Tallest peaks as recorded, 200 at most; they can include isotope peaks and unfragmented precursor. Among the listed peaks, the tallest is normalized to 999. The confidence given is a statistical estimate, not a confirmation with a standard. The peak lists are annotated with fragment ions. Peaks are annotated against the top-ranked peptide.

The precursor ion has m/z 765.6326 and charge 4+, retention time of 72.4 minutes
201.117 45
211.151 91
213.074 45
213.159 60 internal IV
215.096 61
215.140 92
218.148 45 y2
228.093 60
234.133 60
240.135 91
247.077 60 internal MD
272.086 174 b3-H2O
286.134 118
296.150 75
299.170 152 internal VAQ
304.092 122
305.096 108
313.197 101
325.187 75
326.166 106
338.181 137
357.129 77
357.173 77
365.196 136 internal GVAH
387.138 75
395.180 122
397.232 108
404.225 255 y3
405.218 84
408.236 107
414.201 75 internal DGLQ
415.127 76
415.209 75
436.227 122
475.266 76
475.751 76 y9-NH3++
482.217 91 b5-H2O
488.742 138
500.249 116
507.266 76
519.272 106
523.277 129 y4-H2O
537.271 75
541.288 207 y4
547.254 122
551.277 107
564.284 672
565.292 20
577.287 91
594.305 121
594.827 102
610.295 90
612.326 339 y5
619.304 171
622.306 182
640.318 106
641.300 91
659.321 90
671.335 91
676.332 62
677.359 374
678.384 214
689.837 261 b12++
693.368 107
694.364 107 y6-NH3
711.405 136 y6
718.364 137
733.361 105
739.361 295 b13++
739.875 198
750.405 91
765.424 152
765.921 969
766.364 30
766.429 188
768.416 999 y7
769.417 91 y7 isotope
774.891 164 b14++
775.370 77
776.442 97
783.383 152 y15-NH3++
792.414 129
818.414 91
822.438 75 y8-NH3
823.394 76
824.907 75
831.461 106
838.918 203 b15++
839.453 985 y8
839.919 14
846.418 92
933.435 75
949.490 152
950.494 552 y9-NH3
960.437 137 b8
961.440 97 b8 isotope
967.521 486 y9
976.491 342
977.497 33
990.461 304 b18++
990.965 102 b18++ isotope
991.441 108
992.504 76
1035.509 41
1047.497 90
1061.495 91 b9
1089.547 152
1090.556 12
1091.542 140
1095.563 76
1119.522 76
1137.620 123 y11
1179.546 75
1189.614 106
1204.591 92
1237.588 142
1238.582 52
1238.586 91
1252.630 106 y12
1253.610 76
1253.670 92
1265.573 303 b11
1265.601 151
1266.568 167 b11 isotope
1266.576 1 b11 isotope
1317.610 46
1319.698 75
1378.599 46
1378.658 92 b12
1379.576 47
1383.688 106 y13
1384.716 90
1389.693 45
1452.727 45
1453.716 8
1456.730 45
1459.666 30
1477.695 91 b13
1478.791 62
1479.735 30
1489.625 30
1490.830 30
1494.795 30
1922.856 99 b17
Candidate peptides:
* SSDPLWHHTGFIVAQMDGLQAGVAHWAK: very strong
Mods: none
Elemental formula: C139H203N39O38S
Calculated mass: 3058.4872 Da
Precursor error: +4.6 ppm
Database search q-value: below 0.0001
Neutral mass: 3058.501 Da
Residues the ladder does not order: S1-H8, G10-F11, A27-K28

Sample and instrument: Sample species: Oncorhynchus mykiss. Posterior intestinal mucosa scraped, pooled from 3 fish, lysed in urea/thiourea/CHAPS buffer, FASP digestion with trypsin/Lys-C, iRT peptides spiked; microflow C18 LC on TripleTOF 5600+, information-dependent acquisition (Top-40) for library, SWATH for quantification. Sample details: material: posterior intestinal mucosa; treatment: Yersinia ruckeri biotype 2 (A7959-11) bath exposure; time: 3 days post exposure; extract: FASP tryptic digest. Peptides were produced with trypsin as the protease. Source instrument: TripleTOF 5600.